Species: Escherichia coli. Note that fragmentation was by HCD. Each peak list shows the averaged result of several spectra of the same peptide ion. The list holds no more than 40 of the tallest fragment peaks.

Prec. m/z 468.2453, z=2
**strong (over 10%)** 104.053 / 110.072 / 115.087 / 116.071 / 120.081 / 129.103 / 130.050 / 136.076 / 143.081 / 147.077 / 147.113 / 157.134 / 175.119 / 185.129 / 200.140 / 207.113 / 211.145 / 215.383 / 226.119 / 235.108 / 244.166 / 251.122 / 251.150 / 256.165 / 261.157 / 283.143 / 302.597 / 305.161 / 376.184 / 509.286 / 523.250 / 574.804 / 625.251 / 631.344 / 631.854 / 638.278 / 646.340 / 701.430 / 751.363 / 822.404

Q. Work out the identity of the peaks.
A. 120.081 (imm(F)); 129.103 (y1-H2O); 147.113 (y1); 157.134 (a2); 185.129 (b2); 261.157 (y2); 376.184 (y3); 523.250 (y4); 638.278 (y5); 751.363 (y6); 822.404 (y7)

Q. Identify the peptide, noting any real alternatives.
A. LAIDFDNK (99%)

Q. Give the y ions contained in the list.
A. y1, y2, y3, y4, y5, y6 and y7.

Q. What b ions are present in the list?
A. b2.